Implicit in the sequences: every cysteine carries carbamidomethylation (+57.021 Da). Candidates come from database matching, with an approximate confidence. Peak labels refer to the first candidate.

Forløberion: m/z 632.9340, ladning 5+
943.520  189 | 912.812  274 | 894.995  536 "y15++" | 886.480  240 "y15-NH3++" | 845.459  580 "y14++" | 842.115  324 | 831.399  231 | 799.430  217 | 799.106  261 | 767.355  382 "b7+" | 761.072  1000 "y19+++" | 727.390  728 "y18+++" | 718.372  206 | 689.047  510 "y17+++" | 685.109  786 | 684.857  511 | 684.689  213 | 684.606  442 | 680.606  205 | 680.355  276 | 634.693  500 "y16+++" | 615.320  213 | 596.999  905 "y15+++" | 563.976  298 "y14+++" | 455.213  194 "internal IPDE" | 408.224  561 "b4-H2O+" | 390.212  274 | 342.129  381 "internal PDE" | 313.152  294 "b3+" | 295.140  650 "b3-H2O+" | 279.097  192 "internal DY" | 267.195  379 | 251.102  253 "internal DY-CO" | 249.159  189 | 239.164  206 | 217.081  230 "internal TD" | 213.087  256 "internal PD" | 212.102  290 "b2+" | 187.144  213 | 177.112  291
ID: NPTIPDELTDYIVGAYVELRREARNQK
ID confidence: 0.90
Chemical formula: C138H222N40O45
Share of listed intensity explained: 60%
Cleavages seen: 9 of 26
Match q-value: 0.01
Organism: Drosophila melanogaster
Residues whose order the peaks leave open: N1-P2, I4-E7, G14-K27

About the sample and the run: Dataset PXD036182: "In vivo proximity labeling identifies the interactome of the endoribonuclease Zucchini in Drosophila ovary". Organism of origin: Drosophila melanogaster. Sample details: material: ovary; extract: streptavidin-enriched biotinylated peptides. Protein digestion was performed with trypsin. The fragmentation method was HCD, and the measurements were made on Orbitrap Eclipse.